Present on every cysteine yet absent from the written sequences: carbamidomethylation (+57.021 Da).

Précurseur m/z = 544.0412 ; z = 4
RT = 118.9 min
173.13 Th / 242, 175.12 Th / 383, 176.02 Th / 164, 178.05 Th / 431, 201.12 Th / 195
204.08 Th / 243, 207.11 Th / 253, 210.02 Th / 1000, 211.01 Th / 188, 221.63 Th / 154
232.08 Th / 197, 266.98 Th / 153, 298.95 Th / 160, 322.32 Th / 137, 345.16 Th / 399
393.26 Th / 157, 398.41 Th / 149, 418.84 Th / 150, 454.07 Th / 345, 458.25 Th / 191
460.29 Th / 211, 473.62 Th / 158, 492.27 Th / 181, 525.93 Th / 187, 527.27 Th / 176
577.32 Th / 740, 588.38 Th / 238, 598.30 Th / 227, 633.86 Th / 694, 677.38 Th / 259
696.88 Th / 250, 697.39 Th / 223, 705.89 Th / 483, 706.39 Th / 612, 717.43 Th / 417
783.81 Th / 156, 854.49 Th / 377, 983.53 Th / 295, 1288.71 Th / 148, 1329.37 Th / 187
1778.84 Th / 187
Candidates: {"CALLASFGSLGIEHEKLATR": "confident, 99%"}
Mods: only the fixed ones | Mass error: -0.2 ppm | Matched intensity: 60% | Observed mass: 2172.136 Da
Fragment ions: 173.13 [int(SL-CO)]; 175.12 [y1]; 201.12 [int(SL)]; 204.08 [a2]; 232.08 [b2]; 345.16 [b3]; 458.25 [b4]; 460.29 [y4]; 492.27 [y8++]; 577.32 [y10++]; 588.38 [y5]; 598.30 [b6-H2O]; 633.86 [y11++]; 677.38 [y12++]; 696.88 [y13-H2O++]; 697.39 [y13-NH3++]; 705.89 [y13++]; 706.39 [y13++ M+1]; 717.43 [y6]; 854.49 [y7]; 983.53 [y8]

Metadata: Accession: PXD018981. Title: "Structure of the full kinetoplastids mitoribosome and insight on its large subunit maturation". Organisms in this study: Leishmania tarentolae and Trypanosoma cruzi cruzi. Cryo-EM study of mitoribosomes purified from the kinetoplastid parasites Leishmania tarentolae and Trypanosoma cruzi. Proteomics of the purified mitoribosome samples identifies their protein composition. The two species are analysed separately, without a treatment comparison. The sample was digested using trypsin. Which instrument? Q Exactive.